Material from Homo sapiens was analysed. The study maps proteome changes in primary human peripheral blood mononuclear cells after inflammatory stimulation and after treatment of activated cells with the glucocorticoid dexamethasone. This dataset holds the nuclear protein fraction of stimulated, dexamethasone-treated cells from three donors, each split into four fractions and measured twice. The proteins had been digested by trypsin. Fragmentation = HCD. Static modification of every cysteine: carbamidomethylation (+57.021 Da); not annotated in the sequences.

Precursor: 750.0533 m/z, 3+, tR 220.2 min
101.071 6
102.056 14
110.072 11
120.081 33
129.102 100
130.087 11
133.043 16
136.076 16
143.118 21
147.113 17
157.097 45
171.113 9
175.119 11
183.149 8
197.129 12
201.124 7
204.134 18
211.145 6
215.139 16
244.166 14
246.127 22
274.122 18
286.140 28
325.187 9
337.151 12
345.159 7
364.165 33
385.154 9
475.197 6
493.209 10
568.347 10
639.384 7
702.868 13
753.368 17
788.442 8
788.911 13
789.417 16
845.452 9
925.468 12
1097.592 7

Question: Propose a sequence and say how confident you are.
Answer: GVEICIATPGRLIDFLECGK
Est. probability: 0.99

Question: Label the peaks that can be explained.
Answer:
129.102,a2+
157.097,b2+
364.165,y3+
120.081,imm(F)
286.140,b3+
246.127,internal IC-CO
274.122,internal IC
204.134,y2+
147.113,y1+
789.417,y14++ M+1
133.043,imm(C(cam))
102.056,imm(E)
788.911,y14++
702.868,y12++
925.468,y16++
130.087,y1-NH3+
493.209,y4+
845.452,y15++
345.159,internal CIA
475.197,y4-H2O+

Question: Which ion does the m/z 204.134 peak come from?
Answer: For m/z 204.134, the assignment is y2+: the last 2 residues (GK), charge 1+.

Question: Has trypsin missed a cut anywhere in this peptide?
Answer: The enzyme failed to cut after R11, giving a count of 1.

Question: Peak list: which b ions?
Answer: b2 and b3.